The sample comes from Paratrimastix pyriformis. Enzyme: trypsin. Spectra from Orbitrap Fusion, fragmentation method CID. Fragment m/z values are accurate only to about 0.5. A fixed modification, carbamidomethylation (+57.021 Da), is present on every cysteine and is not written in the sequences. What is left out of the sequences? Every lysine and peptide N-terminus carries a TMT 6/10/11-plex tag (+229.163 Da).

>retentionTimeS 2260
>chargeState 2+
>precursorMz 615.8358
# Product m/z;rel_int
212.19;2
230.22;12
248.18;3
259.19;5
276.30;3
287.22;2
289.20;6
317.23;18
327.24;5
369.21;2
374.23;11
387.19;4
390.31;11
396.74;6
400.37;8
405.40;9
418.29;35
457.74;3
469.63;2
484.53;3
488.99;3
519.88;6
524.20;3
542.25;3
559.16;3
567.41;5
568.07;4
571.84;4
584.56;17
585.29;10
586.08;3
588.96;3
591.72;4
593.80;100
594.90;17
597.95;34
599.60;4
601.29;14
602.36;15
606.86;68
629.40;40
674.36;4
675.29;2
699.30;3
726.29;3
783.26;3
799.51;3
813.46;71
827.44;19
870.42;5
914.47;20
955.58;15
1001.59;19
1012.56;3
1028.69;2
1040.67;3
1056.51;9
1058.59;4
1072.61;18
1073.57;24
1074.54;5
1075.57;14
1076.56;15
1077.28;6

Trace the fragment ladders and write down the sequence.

A neutral mass of 1229.657 Da follows from the precursor at m/z 615.8358 with charge 2+.

y fragments, read from the C-terminus, starting with one water and one proton (19.018):
y2 276.30: +257.28 = a gap, perhaps A + W, or C(+57.02) + P, or E + Q, or R + T
y? 602.36: +326.06 = tentatively Y + Y
y? 813.46: +211.10 = a gap, perhaps N + P
y? 914.47: +101.01 = T
The gap from the last y ion to the whole peptide (MH+) is 316.19, which corresponds to S with the terminal +229.16

For the b series, read from the N-terminus and start from a proton (1.007):
b1 317.23: +316.22 = S with the terminal +229.16
b2 418.29: +101.06 = T
b4 629.40: +211.11 = a gap, perhaps N + P
b5 726.29: +96.89 = P
b6 827.44: +101.15 = T
b7 955.58: +128.14 = Q
b8 1056.51: +100.93 = T
Delta mass, final b ion to full peptide (MH+ minus water): 156.14 = R

So far the sequence reads ST<gap 211.11>PTQTR, with masses in place of the unread parts.

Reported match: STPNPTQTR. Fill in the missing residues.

PN accounts for the 211.11 gap (calc. 211.096).
Peptide mass: 1229.657 Da (calculated).

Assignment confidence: firm
Peak identities:
m/z 259.19: y2-NH3+
m/z 276.30: y2+
m/z 289.20: a1+
m/z 317.23: b1+
m/z 387.19: y3-NH3+
m/z 390.31: a2+
m/z 400.37: b2-H2O+
m/z 418.29: b2+
m/z 457.74: y8++
m/z 585.29: y5-NH3+
m/z 602.36: y5+
m/z 606.86: precursor-H2O++
m/z 629.40: b4+
m/z 699.30: y6-NH3+
m/z 726.29: b5+
m/z 799.51: a6+
m/z 813.46: y7+
m/z 827.44: b6+
m/z 914.47: y8+
m/z 955.58: b7+
m/z 1056.51: b8+